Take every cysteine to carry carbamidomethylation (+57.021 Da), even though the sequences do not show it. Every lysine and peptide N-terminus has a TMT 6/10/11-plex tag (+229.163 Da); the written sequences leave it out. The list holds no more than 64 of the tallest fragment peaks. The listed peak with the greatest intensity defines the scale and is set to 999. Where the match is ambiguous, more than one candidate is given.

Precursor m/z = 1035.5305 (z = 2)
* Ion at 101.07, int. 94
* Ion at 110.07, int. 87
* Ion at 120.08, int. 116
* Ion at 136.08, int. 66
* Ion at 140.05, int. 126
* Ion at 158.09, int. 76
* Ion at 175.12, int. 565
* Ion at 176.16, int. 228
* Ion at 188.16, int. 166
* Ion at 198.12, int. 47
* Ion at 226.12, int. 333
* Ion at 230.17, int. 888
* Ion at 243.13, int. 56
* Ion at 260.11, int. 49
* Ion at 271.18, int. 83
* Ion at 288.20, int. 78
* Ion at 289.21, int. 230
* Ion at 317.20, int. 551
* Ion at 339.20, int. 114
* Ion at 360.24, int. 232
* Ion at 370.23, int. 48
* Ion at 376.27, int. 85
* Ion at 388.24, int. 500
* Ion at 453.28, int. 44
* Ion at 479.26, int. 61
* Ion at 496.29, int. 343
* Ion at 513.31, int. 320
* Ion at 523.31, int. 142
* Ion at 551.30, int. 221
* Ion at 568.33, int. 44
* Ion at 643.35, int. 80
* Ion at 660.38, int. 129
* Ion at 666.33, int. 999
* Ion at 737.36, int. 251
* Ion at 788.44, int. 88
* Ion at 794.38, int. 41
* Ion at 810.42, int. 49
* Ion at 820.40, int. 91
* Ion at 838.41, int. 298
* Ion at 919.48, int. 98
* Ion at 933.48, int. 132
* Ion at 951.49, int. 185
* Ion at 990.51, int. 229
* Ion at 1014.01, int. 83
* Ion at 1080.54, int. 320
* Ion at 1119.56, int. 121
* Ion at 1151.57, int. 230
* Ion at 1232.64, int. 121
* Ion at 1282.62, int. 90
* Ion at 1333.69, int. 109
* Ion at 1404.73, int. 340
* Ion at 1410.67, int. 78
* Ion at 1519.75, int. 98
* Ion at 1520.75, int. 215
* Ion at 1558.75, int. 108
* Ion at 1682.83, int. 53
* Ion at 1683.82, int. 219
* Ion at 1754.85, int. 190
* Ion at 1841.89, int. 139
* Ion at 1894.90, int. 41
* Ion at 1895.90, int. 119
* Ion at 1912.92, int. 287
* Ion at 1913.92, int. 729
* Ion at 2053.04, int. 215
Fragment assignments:
- 666.33: b4
- 230.17: cleaved tag
- 175.12: y1
- 317.20: b1
- 388.24: b2
- 496.29: y4-NH3
- 1404.73: y12
- 226.12: internal-PQ
- 513.31: y4
- 1080.54: b8
- 838.41: b6
- 737.36: b5
- 360.24: a2
- 289.21: a1
- 1151.57: b9
- 990.51: y8
- 551.30: b3
- 951.49: b7
- 523.31: a3
- 933.48: b7-H2O
- 660.38: y5
- 1232.64: y10
- 1119.56: y9
- 120.08: imm(F)
- 339.20: internal-PQI
- 1333.69: y11
- 919.48: y7
- 1519.75: y13
- 101.07: imm(Q)
- 820.40: b6-H2O
- 1282.62: b10
- 788.44: y6
- 271.18: y2-NH3
- 643.35: y5-NH3
- 1410.67: b11
- 288.20: y2
- 158.09: y1-NH3
- 136.08: imm(Y)
- 243.13: internal-LE
- 260.11: internal-MQ
- 810.42: a6
- 370.23: b2-H2O
- 198.12: internal-PQ-CO
Likeliest peptide: SAYDATLEAMQFPQIR
Assignment confidence: very high, 99%
Next best: n/a
Precursor error: +0.5 ppm | Matched intensity: 74% | Source protein: ATP-citrate synthase (NEMVEDRAFT_v1g211386, A7SFA3) | Protein's organism: Nematostella vectensis | Precursor neutral mass: 2069.046 Da | Residues whose order the peaks leave open: P13-Q14

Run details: The origin of the sample is Nematostella vectensis. Sample details: material: decellularized mesoglea (extracellular matrix). Digestion protease: trypsin. Tandem mass spectra were obtained on Q Exactive.